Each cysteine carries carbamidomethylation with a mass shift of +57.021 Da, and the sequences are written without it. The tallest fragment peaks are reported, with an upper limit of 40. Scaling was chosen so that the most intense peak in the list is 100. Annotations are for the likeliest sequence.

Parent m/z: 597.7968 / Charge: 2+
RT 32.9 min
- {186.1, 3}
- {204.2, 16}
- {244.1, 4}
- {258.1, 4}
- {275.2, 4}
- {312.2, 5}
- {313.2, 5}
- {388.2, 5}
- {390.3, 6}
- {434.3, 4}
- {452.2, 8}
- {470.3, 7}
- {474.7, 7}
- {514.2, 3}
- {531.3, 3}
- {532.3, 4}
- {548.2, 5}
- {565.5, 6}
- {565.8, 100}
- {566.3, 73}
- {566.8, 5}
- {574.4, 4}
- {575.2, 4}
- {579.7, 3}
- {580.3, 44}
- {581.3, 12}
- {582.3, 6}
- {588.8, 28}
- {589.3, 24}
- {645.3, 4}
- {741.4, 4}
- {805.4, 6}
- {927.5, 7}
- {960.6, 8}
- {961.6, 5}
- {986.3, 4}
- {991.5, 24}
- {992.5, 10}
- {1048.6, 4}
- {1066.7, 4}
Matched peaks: 204.2: y2, 390.3: y4, 452.2: y8^2+, 960.6: y9, 805.4: b7, 991.5: b9, 1048.6: b10, 186.1: y2-H2O, 588.8: p-H2O^2+, 961.6: y9 iso1, 992.5: b9 iso1
Suggested sequence: SM(+15.99)GFRPLGEGK (confident, 99%)
PTMs: oxidation on M2
Elemental formula: C51H83N15O16S
Calculated monoisotopic mass: 1193.5863 Da
Explained intensity: 25%
Backbone bonds with an ion: 5 of 10
From protein: Uncharacterized protein (AB1Y20_017136, A0AB34IBT8)
Residues: 677-687
Species: Prymnesium parvum
Precursor neutral mass: 1193.579 Da
Order taken from the database: S1-M2, F4-L7, G8-E9

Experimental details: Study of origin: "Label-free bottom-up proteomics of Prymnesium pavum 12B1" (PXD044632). The biological source of the sample is Prymnesium parvum. Sample details: strain: 12B1; material: lyophilized cell pellet; extract: tryptic peptides (urea/SDS lysate). For digestion, trypsin was used. Spectra from Orbitrap Fusion, fragmentation method CID. Expect fragment mass errors of up to 0.5 m/z.